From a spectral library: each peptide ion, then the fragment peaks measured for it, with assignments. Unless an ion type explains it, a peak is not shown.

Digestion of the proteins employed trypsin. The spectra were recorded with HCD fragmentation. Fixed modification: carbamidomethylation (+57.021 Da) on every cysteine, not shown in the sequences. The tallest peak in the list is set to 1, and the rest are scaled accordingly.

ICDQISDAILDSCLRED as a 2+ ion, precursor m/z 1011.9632
216.098: 0.039 (internal-DQ-CO) / 244.094: 0.170 (internal-DQ) / 246.128: 0.077 (a2) / 274.123: 0.290 (b2) / 276.065: 0.089 (internal-CD) / 357.178: 0.075 (internal-DQI) / 387.190: 0.039 (internal-ISDA) / 389.149: 0.132 (b3) / 404.124: 0.287 (internal-CDQ) / 419.187: 0.102 (y3) /
489.215: 0.089 (a4) / 500.187: 0.038 (b4-NH3) / 517.207: 0.443 (b4) / 532.275: 0.054 (y4) / 602.295: 0.094 (a5) / 613.263: 0.028 (b5-NH3) / 630.291: 0.123 (b5) / 692.301: 0.062 (y5) / 761.325: 0.025 (y6-H2O) / 779.338: 0.453 (y6) /
885.383: 0.037 (b8-H2O) / 894.364: 0.331 (y7) / 903.384: 0.087 (b8) / 1007.447: 0.591 (y8) / 1016.472: 0.035 (b9) / 1120.538: 0.233 (y9) / 1191.567: 0.298 (y10) / 1306.600: 0.212 (y11) / 1375.608: 0.046 (y12-H2O) / 1393.630: 1.000 (y12) /
1506.716: 0.298 (y13) / 1617.760: 0.052 (y14-NH3) / 1634.775: 0.069 (y14) / 1749.806: 0.236 (y15)
Confidence: 0.99

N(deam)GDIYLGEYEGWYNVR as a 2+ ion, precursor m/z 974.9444
175.119: 0.139 (y1) / 201.124: 0.078 (internal-DI-CO) / 229.119: 0.040 (internal-DI) / 249.161: 0.132 (internal-IY-CO) / 277.156: 0.123 (internal-IY) / 288.083: 0.683 (b3) / 373.173: 0.292 (a4) / 383.158: 0.058 (b4-H2O) / 388.232: 0.085 (y3) / 401.168: 0.205 (b4) /
536.237: 0.162 (a5) / 551.297: 0.089 (y4) / 564.229: 0.157 (b5) / 794.397: 0.267 (y6) / 923.438: 0.129 (y7) / 1086.508: 0.325 (y8) / 1215.546: 0.149 (y9) / 1272.564: 1.000 (y10) / 1385.649: 0.470 (y11) / 1548.716: 0.413 (y12)
Confidence: 0.95

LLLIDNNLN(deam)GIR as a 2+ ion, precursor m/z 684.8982
175.120: 0.099 (y1) / 199.181: 0.954 (a2) / 200.140: 0.058 (internal-NL-CO) / 227.176: 1.000 (b2) / 228.135: 0.062 (internal-NL) / 340.260: 0.253 (b3) / 342.203: 0.046 (internal-LID) / 345.225: 0.398 (y3) / 460.251: 0.232 (y4) / 515.267: 0.028 (y9^2) /
573.335: 0.060 (y5) / 687.381: 0.081 (y6) / 784.393: 0.032 (y7-NH3) / 801.425: 0.310 (y7) / 899.429: 0.061 (y8-NH3) / 916.450: 0.771 (y8) / 1029.535: 0.612 (y9) / 1125.601: 0.031 (y10-NH3) / 1142.623: 0.435 (y10)
Confidence: 0.99